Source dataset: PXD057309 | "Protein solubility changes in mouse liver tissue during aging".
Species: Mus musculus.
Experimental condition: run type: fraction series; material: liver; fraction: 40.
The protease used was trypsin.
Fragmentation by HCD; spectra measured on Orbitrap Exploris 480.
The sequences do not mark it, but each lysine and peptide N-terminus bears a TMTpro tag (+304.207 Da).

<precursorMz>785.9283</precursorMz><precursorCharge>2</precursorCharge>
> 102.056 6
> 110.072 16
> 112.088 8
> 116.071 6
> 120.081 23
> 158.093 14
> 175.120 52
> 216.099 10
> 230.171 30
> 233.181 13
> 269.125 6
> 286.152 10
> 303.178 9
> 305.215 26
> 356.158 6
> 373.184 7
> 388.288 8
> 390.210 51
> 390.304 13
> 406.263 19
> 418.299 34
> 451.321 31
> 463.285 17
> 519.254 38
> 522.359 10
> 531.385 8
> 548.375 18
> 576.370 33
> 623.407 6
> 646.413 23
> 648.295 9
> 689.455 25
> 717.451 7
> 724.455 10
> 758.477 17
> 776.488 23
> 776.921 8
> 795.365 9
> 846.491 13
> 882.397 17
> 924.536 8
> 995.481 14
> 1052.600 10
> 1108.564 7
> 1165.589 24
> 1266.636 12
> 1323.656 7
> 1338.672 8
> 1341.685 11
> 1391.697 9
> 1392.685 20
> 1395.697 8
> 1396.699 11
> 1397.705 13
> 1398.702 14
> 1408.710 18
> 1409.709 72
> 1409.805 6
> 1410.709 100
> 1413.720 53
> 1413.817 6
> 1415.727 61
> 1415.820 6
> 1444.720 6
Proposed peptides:
  TGLLSFEESQR, 0.99
Mods: only the fixed ones
Molecular formula: C62[13C]7H112N16[15N]2O23
Monoisotopic mass: 1569.8323 Da
Precursor mass error: +6.2 ppm
Bond coverage: 10 of 10
Protein match: Large subunit GTPase 1 homolog (Lsg1, Q3UM18)
Measured neutral mass: 1569.842 Da
Order not fixed by the main ion series: none
Interpreted peaks: {"y1": 175.120, "y2": 303.178, "y3": 390.210, "y4": 519.254, "y5": 648.295, "y6": 795.365, "y7": 882.397, "y8": 995.481, "y9": 1108.564, "y10": 1165.589, "b1": 406.263, "b2": 463.285, "b3": 576.370, "b4": 689.455, "b5": 776.488, "b7": 1052.600, "y1-NH3": 158.093, "y2-NH3": 286.152, "y3-NH3": 373.184, "b5-H2O": 758.477, "a3": 548.375, "prec-H2O(2+)": 776.921, "Imm-E": 102.056, "Imm-R-NH3": 112.088, "Imm-F": 120.081, "whole tag": 305.215}